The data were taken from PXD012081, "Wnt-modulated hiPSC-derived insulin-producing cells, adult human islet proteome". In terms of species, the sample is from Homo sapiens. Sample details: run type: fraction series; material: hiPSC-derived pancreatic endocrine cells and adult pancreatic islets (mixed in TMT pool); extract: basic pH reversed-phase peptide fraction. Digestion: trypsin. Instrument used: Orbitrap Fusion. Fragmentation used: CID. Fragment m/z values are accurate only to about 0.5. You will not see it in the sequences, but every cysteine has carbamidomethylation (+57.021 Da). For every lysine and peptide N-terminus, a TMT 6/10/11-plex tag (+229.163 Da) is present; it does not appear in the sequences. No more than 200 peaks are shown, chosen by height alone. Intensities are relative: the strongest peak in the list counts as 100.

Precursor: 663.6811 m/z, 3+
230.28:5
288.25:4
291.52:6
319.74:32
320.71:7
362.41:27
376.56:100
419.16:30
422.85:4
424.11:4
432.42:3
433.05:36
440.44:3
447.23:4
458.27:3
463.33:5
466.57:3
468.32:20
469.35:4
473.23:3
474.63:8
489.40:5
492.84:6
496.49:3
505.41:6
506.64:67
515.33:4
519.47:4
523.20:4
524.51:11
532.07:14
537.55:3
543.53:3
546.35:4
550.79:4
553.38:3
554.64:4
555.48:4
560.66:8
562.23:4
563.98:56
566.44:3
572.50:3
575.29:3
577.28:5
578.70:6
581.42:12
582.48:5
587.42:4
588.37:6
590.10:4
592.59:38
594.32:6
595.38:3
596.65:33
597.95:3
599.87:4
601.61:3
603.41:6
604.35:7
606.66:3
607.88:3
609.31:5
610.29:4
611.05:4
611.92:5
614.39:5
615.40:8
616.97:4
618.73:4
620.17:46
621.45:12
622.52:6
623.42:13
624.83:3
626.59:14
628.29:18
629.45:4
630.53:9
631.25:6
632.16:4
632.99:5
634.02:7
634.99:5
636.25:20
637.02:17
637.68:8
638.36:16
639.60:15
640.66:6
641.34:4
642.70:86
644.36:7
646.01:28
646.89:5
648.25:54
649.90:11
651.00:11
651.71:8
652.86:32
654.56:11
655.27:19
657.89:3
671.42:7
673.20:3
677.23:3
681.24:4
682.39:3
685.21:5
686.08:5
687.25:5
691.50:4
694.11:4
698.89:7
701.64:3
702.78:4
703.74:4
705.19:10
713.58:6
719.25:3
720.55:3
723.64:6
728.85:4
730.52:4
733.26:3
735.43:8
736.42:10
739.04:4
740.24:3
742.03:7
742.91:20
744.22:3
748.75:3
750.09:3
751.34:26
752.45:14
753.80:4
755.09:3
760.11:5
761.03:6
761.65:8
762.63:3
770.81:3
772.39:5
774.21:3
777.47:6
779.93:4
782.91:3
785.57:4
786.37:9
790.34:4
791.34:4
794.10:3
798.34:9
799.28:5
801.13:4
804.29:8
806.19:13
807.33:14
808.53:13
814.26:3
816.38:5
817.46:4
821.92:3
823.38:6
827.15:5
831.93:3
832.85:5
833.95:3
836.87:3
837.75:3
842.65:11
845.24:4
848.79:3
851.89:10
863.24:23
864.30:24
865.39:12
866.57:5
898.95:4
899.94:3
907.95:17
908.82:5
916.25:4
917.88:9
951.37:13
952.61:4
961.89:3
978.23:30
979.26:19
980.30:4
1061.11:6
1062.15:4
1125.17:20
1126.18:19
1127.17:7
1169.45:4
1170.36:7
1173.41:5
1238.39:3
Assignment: THLGLIM(+15.99)DGWNSMIR - 0.99
Chemical formula: C84[13C]4H142N23[15N]O24S2 | Calculated monoisotopic mass: 1988.0175 Da | Error: +2.0 ppm | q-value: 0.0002 | Precursor neutral mass: 1988.021 Da | Order taken from the database: T1-H2, N11-S12, M13-I14
Ions assigned:
y3 419.16
y5 620.17
y6 806.19
y7 863.24
y8 978.23
y9 1125.17
y10 1238.39
y12^2 705.19
b2 468.32
b4 638.36
b4^2 319.74
b5 751.34
b5^2 376.56
b6 864.30
b6^2 433.05
b7^2 506.64
b8^2 563.98
b9^2 592.59
b14^2 907.95
b2+i 469.35
b5+i 752.45
b6+i 865.39
y8+i 979.26